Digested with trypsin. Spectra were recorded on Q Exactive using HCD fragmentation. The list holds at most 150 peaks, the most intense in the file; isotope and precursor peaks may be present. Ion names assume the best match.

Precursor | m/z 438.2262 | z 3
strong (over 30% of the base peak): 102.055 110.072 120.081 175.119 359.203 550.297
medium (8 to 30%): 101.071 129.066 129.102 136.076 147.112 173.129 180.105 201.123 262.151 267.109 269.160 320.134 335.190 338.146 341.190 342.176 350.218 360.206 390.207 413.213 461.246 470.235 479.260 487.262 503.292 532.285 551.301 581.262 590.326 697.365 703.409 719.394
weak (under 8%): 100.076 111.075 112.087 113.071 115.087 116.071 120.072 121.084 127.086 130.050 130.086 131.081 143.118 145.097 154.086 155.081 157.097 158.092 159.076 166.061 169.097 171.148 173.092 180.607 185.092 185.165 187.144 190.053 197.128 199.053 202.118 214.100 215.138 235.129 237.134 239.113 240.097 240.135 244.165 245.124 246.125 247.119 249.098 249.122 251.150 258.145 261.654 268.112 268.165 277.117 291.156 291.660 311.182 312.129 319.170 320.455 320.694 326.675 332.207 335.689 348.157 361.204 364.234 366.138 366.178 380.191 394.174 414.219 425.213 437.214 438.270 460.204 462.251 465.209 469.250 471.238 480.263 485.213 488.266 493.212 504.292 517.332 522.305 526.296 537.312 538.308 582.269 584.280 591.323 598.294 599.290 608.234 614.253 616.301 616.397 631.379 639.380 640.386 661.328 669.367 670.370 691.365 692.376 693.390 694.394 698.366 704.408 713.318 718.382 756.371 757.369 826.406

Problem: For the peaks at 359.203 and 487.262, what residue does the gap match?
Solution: A residue mass of 128.059, that of glutamine (Q), matches the observed gap of 128.059.

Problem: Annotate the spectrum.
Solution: 101.071 -> Imm-Q; 102.055 -> Imm-E; 110.072 -> Imm-H; 111.075 -> Imm-H isotope; 112.087 -> Imm-R-NH3; 120.081 -> Imm-F; 121.084 -> Imm-F isotope; 157.097 -> int(PS-CO); 158.092 -> y1-NH3; 175.119 -> y1; 180.105 -> y3^2+; 180.607 -> y3^2+ isotope; 185.092 -> int(PS); 185.165 -> a2; 235.129 -> y4-H2O^2+; 237.134 -> int(VH); 239.113 -> int(HE-CO); 240.135 -> b4^2+; 245.124 -> y2-NH3; 246.125 -> y2-NH3 isotope; 249.098 -> int(HE-H2O); 249.122 -> int(FE-CO); 262.151 -> y2; 267.109 -> int(HE); 268.112 -> int(HE) isotope; 277.117 -> int(FE); 320.134 -> int(HEA-H2O); 332.207 -> b3-H2O; 338.146 -> int(HEA); 341.190 -> y3-H2O; 342.176 -> y3-NH3; 348.157 -> int(EAF); 350.218 -> b3; 359.203 -> y3; 360.206 -> y3 isotope; 366.178 -> int(VHE); 437.214 -> int(VHEA); 461.246 -> b4-H2O; 462.251 -> b4-H2O isotope; 469.250 -> y4-H2O; 470.235 -> y4-NH3; 471.238 -> y4-NH3 isotope; 479.260 -> b4; 480.263 -> b4 isotope; 485.213 -> int(HEAF); 487.262 -> y4; 488.266 -> y4 isotope; 522.305 -> a5; 532.285 -> b5-H2O; 550.297 -> b5; 551.301 -> b5 isotope; 598.294 -> y5-H2O; 616.301 -> y5; 669.367 -> a6; 670.370 -> a6 isotope; 697.365 -> b6; 698.366 -> b6 isotope; 826.406 -> b7

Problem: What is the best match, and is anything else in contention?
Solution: {"LVHEAFEQPSR": 0.99}

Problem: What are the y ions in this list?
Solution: y1, y2, y3, y4 and y5.